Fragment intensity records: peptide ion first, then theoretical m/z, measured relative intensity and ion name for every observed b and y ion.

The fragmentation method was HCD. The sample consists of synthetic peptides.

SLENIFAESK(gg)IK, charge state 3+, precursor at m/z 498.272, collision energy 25
147.113 15 <y1> | 201.123 52 <b2> | 260.197 20 <y2> | 295.187 7 <y4^2> | 330.166 10 <b3>
359.708 5 <y5^2> | 395.227 15 <y6^2> | 444.209 33 <b4> | 468.761 23 <y7^2> | 502.335 21 <y3>
525.303 8 <y8^2> | 557.293 74 <b5> | 582.325 7 <y9^2> | 589.367 79 <y4> | 646.846 43 <y10^2>
703.388 3 <y11^2> | 704.361 17 <b6> | 718.409 73 <y5> | 775.398 7 <b7> | 789.446 100 <y6>
904.441 2 <b8> | 936.515 41 <y7> | 1049.599 5 <y8>

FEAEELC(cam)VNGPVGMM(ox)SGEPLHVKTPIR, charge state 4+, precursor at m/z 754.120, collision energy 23
277.118 38 <b2> | 530.835 12 <y9^2> | 556.957 12 <y15^3> | 622.331 50 <y17^3> | 623.867 25 <y11^2>
641.338 38 <y18^3> | 667.383 50 <y12^2> | 679.352 25 <y19^3> | 719.325 25 <b6> | 740.901 62 <y13^2>
765.718 12 <y21^3> | 803.413 25 <y22^3> | 806.421 25 <y14^2> | 834.932 100 <y15^2> | 879.355 25 <b7>
932.992 25 <y17^2> | 961.503 38 <y18^2> | 1018.524 38 <y19^2>

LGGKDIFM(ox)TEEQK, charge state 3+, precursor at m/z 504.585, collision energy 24
147.113 3 <y1> | 171.113 6 <b2> | 275.171 4 <y2> | 317.656 2 <y5^2> | 366.208 2 <b7^2>
391.173 4 <y6^2> | 404.214 3 <y3> | 439.726 5 <b8^2> | 464.708 3 <y7^2> | 471.256 4 <b5>
533.257 6 <y4> | 584.340 8 <b6> | 634.304 20 <y5> | 642.811 2 <y10^2> | 671.321 20 <y11^2>
699.832 100 <y12^2> | 731.409 8 <b7> | 781.340 10 <y6> | 878.444 1 <b8> | 928.408 4 <y7>
1156.519 2 <y9>

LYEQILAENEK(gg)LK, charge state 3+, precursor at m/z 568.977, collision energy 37
147.113 65 <y1> | 260.197 39 <y2> | 277.155 74 <b2> | 406.197 35 <b3> | 502.335 75 <y3>
534.256 87 <b4> | 631.377 35 <y4> | 647.340 53 <b5> | 745.420 66 <y5> | 760.424 24 <b6>
831.461 16 <b7> | 874.463 61 <y6> | 945.500 100 <y7> | 1058.584 43 <y8> | 1171.668 20 <y9>

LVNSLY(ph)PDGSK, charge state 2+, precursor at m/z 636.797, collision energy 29
147.113 6 <y1> | 213.160 45 <b2> | 291.166 15 <y3> | 327.203 14 <b3> | 406.193 4 <y4>
414.235 6 <b4> | 430.184 8 <y7^2> | 473.700 15 <y8^2> | 503.246 78 <y5> | 530.721 21 <y9^2>
580.255 5 <y10^2> | 746.276 55 <y6> | 859.360 32 <y7> | 946.392 55 <y8> | 1060.435 100 <y9>
1159.503 9 <y10>